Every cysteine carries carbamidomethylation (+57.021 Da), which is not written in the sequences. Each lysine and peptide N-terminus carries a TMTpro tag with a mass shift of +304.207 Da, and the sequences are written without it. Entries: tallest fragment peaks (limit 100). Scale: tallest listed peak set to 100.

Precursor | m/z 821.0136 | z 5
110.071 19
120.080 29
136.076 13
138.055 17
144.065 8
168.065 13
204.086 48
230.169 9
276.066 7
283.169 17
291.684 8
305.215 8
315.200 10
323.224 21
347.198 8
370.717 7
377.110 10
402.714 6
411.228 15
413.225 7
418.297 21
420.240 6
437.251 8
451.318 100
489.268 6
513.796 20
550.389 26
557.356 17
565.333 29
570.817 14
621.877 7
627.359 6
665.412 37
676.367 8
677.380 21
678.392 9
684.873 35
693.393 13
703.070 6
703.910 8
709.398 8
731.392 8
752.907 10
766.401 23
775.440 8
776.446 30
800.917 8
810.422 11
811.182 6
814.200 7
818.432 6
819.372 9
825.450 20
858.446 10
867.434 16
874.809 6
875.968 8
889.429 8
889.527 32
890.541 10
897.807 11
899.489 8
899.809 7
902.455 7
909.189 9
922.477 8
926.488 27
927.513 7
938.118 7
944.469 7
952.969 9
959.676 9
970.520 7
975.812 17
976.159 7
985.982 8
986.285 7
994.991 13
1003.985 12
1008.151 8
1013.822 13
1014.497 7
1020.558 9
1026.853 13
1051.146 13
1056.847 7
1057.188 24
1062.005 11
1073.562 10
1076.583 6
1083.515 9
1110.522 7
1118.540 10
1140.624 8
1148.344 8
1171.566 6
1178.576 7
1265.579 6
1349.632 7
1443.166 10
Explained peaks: 451.32 y1 +K; 557.36 y4^2 +ETK; 621.88 y5^2 +E; 825.45 y8^2 +DEY; 875.97 y9^2 +T; 1013.82 y19^3; 418.30 b1 +L; 565.33 b2 +M[Oxidation]; 693.39 b3 +Q; 1062.01 b14^2; 1118.54 b15^2 +L; 676.37 b3-NH3; 136.08 immonium Y; 305.22 whole tag
Top candidate: LM[Oxidation]QQLQDLEECREELDTDEYEETKK
How sure: highly likely
Mods: oxidation on M2
Calculated mass: 4100.0387 Da
Precursor mass error: -1.7 ppm
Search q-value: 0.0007
Neutral mass: 4100.032 Da

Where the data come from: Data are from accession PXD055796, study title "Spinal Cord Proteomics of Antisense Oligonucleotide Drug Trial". The sample under study is from Homo sapiens. Sample details: run type: fraction series; material: spinal cord tissue; extract: high-pH reversed-phase peptide fraction; fraction: 60. Protein digestion was performed with trypsin. Spectra were recorded on Orbitrap Astral using HCD fragmentation.